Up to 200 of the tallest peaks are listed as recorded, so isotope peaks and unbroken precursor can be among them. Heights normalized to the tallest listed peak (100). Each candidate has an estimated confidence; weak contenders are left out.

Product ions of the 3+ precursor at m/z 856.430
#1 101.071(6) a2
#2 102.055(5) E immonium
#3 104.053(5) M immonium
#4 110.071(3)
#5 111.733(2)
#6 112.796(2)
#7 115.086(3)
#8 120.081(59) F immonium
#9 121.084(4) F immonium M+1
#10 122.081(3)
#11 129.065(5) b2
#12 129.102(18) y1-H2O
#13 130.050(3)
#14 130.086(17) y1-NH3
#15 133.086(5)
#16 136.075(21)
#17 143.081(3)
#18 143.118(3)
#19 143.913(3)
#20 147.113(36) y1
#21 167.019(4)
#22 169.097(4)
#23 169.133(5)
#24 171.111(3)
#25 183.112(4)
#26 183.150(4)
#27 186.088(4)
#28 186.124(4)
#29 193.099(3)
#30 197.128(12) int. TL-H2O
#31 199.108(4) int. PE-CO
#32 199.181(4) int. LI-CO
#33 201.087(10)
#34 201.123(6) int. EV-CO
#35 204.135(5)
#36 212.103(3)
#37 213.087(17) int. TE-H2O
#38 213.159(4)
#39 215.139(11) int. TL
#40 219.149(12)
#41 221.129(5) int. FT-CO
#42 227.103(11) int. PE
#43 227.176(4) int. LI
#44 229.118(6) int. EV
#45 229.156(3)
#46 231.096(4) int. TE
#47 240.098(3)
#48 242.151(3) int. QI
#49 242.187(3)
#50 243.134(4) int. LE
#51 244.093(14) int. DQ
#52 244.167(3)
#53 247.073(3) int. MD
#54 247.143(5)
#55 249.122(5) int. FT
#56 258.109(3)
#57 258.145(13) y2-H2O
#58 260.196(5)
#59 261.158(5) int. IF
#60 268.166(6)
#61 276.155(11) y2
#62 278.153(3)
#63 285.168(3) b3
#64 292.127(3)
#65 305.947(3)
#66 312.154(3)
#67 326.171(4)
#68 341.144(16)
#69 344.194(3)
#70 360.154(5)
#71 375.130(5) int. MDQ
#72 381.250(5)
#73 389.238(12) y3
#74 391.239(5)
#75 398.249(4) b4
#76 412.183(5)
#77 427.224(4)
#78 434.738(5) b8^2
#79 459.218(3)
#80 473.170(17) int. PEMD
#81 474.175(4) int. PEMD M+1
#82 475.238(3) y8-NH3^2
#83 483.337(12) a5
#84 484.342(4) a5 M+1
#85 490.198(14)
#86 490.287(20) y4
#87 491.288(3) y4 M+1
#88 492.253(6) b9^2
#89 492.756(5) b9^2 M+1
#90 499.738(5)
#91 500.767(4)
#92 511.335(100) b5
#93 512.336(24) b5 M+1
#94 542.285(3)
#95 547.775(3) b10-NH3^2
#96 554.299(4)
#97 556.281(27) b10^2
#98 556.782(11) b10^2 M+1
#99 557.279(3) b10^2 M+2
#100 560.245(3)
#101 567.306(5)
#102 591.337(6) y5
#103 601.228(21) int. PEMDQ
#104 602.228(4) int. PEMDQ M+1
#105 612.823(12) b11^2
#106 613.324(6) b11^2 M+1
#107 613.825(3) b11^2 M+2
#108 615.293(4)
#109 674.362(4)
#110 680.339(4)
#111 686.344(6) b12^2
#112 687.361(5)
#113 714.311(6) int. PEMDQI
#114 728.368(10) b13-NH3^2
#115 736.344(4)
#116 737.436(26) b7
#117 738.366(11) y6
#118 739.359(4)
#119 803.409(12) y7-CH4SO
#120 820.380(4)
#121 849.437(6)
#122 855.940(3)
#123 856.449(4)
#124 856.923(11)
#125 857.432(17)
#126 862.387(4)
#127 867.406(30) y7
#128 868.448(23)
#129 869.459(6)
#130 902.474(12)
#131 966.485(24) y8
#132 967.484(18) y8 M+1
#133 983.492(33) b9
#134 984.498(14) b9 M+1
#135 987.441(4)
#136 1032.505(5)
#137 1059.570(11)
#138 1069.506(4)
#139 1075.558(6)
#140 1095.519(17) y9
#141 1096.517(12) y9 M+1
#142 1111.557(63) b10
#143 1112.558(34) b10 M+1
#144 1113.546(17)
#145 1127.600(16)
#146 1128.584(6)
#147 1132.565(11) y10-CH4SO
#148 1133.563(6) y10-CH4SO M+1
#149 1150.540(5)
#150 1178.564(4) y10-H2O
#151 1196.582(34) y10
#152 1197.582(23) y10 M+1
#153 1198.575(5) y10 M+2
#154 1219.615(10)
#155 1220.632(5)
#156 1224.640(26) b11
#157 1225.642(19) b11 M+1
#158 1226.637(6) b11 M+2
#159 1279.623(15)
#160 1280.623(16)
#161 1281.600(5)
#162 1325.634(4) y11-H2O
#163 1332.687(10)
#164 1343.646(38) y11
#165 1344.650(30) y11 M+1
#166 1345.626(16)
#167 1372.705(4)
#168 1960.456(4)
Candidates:
* GARLIPEMDQIFTEVEM[Oxidation]TTLEK [0.99]
Molecular formula: C111H183N27O38S2
Intensity explained: 69%
Protein: Hypoxia up-regulated protein 1 (HYOU1, Q9Y4L1)
Precursor neutral mass: 2566.268 Da

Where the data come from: The sample was prepared from Homo sapiens. Sample conditions: method: Q Exactive, LC-MS/MS. Peptides were generated by digestion with trypsin. The experiment used HCD for fragmentation.